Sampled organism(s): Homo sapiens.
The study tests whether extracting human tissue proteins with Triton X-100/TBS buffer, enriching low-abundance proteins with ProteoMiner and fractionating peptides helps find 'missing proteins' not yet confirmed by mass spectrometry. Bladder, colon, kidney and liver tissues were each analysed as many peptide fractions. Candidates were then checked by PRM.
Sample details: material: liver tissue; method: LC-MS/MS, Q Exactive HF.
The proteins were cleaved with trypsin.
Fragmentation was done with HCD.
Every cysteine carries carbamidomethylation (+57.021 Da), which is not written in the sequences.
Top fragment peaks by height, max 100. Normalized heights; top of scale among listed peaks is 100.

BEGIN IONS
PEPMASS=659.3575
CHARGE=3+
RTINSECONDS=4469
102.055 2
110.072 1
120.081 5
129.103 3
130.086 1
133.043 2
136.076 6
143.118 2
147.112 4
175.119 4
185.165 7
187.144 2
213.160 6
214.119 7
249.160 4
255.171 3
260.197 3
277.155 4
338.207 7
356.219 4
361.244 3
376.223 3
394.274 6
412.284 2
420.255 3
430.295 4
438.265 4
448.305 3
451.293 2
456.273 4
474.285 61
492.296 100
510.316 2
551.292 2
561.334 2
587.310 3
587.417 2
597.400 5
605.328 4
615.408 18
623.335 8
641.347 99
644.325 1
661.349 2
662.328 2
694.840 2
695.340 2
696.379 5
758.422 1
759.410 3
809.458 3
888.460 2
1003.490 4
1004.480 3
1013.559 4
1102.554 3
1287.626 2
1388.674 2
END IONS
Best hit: LVYLVTGGCGFLGEHVVR
Estimated probability: 90%
PTMs: only the fixed ones | Share of listed intensity explained: 13% | Backbone bonds with an ion: 9 of 17 | Organism: Homo sapiens | Order not fixed by the main ion series: L1-V2, L4-V5, G7-C9, G10-F11, G13-E14, H15-V17
Peak annotations:
y1 175.119
y4 510.316
y6 696.379
y7 809.458
y9 1013.559
y12 1287.626
y13 1388.674
y13++ 694.840
b2 213.160
b3 376.223
a2 185.165
imm E 102.055
imm H 110.072
imm F 120.081
imm C(cam) 133.043
imm Y 136.076
y13++ M+1 695.340